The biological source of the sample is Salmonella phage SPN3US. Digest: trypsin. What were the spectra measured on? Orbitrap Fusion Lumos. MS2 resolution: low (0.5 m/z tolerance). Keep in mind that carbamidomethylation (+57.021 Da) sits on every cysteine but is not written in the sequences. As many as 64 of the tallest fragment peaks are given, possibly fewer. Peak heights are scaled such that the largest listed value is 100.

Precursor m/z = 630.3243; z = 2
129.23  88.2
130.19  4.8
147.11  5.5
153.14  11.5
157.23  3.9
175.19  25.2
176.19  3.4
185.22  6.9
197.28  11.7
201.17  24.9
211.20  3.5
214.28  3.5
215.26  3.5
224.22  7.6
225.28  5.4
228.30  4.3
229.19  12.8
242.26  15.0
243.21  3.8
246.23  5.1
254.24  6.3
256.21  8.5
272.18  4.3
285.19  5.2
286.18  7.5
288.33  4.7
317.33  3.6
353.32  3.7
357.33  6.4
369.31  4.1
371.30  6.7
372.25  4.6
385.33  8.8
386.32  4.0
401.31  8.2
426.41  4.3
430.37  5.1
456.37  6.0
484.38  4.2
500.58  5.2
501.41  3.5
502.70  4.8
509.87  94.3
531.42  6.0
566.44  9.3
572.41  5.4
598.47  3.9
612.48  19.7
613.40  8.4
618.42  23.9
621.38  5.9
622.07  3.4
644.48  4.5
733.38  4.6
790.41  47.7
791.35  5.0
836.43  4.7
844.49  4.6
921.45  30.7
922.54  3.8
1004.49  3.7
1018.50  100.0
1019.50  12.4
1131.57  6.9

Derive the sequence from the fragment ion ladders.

At charge 2+, a precursor m/z of 630.3243 gives a neutral mass of 1258.634 Da.

From a start of water plus a proton (19.018), the y ions read from the C-terminal end:
y1 175.19: +156.17 = R
y? 531.42: +356.23 = a gap that this step does not resolve
y? 618.42: +87.00 = S
y? 733.38: +114.96 = D
y? 790.41: +57.03 = G
y? 921.45: +131.04 = M
y? 1018.50: +97.05 = P
y? 1131.57: +113.07 = L/I
MH+ minus the last y ion: 128.07 = K/Q

Result: (K/Q)LPMGDS[356.23]R, incomplete where a mass is shown. I and L are not distinguished.

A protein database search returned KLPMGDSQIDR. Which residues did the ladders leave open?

356.23 Da is QID, whose residues add up to 356.170.
Peptide mass: 1258.634 Da (calculated).

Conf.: 0.99
Assignments: 175.19 is y1, 531.42 is y4, 618.42 is y5, 733.38 is y6, 790.41 is y7, 921.45 is y8, 1018.50 is y9, 509.87 is y9²⁺, 1131.57 is y10, 566.44 is y10²⁺, 242.26 is b2, 157.23 is y1-H2O, 272.18 is y2-H2O, 385.33 is y3-H2O, 224.22 is b2-H2O, 214.28 is a2, 621.38 is prec-H2O²⁺, 791.35 is y7 isotope, 922.54 is y8 isotope, 1019.50 is y9 isotope